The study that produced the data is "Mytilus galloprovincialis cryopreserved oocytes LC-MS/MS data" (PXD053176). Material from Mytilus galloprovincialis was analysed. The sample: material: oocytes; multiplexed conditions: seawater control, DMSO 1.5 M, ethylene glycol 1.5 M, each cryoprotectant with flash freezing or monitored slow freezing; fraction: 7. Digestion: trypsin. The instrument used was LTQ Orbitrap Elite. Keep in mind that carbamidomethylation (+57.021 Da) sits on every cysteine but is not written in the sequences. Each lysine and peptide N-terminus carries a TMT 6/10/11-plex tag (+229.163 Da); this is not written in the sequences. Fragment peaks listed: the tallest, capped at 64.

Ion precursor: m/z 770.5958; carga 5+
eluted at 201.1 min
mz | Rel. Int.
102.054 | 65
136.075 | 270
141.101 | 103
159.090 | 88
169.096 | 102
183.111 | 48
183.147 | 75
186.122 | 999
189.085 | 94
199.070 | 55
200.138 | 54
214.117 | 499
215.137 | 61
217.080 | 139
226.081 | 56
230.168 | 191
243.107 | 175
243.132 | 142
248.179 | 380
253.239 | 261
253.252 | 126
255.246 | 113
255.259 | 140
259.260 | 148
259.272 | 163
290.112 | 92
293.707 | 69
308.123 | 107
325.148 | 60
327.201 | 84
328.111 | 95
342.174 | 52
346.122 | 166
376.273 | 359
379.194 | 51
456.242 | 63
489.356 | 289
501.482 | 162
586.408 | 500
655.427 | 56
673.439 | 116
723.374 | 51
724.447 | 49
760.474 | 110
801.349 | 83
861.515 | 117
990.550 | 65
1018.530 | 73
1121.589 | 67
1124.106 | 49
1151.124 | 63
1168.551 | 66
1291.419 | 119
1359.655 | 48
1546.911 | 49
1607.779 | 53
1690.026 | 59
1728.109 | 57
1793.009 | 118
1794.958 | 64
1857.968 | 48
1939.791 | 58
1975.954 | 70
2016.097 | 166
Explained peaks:
| m/z | ion |
|---|---|
| 102.054 | Imm-E |
| 136.075 | Imm-Y |
| 159.090 | Imm-W |
| 230.168 | intact tag |
| 290.112 | GSY-H2O internal |
| 293.707 | y3 2+ |
| 308.123 | GSY internal |
| 328.111 | ESE-H2O internal |
| 342.174 | VNQ internal |
| 346.122 | ESE internal |
| 376.273 | y1 |
| 489.356 | y2 |
| 586.408 | y3 |
| 655.427 | y4-H2O |
| 673.439 | y4 |
| 760.474 | y5 |
| 861.515 | y6 |
| 990.550 | y7 |
| 1121.589 | y8 |
Assignment: NVLESEEVNQVGSYVWSHLTNLMETSSPLK
Chance of being right: 0.90
Could also be: -
Molecular formula: C164[13C]8H272N40[15N]2O55S
Intensity explained: 34%
Cleavages seen: 8 of 29
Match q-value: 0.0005
Observed mass: 3847.943 Da
Order taken from the database: N1-L22